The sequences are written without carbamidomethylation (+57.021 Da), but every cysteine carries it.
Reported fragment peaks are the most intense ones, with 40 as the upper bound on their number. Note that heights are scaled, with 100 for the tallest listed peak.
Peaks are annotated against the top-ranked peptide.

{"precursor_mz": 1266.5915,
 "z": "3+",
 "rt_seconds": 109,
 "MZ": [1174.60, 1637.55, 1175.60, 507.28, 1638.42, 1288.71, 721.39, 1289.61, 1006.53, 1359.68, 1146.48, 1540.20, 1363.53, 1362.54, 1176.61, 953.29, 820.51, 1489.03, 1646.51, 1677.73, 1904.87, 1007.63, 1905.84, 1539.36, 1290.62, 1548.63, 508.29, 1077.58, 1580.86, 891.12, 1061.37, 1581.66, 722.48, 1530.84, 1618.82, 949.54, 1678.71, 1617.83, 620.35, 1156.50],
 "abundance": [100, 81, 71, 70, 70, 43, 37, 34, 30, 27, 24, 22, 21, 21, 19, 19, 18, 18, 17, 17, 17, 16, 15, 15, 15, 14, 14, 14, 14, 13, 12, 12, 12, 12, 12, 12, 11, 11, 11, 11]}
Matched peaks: 507.28 (y5) | 620.35 (y6) | 721.39 (y7) | 820.51 (y8) | 949.54 (y9) | 1006.53 (y10) | 1077.58 (y11) | 1174.60 (y12) | 1288.71 (y13) | 1359.68 (y14) | 1617.83 (y16) | 891.12 (y17++) | 1061.37 (y20++) | 1540.20 (y28++) | 1362.54 (b12) | 1548.63 (b13) | 1677.73 (b14) | 1904.87 (b16) | 1539.36 (b27++) | 1646.51 (b29++) | 1580.86 (b28-H2O++) | 1637.55 (b29-H2O++) | 1146.48 (b10 or b19-H2O++) | 508.29 (y5 M+1) | 722.48 (y7 M+1) | 1007.63 (y10 M+1) | 1175.60 (y12 M+1) | 1289.61 (y13 M+1) | 1363.53 (b12 M+1) | 1618.82 (y16 M+1) | 1678.71 (b14 M+1) | 1905.84 (b16 M+1)
Top hit: FSLNCPEANLSEWEQVIYEEANPAGEVTIGM(+15.99)VGK (99%)
Chemical formula: C166H253N41O57S2; Theoretical neutral mass: 3796.7600 Da; Error: -1.9 ppm; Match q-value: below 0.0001; Order not fixed by the main ion series: F1-P6, E7-E12, Q15-V16, G30-K34

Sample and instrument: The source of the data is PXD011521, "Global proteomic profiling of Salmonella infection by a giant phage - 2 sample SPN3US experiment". Enzyme used for proteolysis: trypsin. Run on LTQ Orbitrap Velos. Fragment tolerance: 0.5 m/z.